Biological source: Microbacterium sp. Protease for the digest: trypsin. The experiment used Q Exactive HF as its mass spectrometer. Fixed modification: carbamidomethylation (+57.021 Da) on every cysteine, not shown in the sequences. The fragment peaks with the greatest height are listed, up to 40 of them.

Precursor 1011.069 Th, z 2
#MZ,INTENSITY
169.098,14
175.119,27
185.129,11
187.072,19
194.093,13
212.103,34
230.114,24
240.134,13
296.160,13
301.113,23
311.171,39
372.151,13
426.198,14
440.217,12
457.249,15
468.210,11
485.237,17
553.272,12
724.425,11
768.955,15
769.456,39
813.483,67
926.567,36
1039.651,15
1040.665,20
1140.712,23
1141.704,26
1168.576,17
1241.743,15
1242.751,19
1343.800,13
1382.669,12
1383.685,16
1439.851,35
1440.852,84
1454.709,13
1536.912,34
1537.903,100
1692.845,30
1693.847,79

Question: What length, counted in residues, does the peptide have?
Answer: 19 amino acid residues.

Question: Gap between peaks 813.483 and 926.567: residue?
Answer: Difference 113.084, in line with leucine or isoleucine (L/I) (residue mass 113.084).

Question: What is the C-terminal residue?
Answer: Arginine, written R.

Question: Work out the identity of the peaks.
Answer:
- 175.119: y1
- 185.129: b2
- 296.160: internal-PPT
- 301.113: internal-GEN
- 372.151: internal-AGEN
- 468.210: b5-NH3
- 485.237: b5
- 768.955: y14 2+
- 813.483: y7
- 926.567: y8
- 1039.651: y9
- 1140.712: y10
- 1241.743: y11
- 1242.751: y11 M+1
- 1439.851: y13
- 1536.912: y14

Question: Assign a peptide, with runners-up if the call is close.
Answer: LAGENPPTTTILPTELVVR
Match probability: 0.99

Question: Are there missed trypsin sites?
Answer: None present.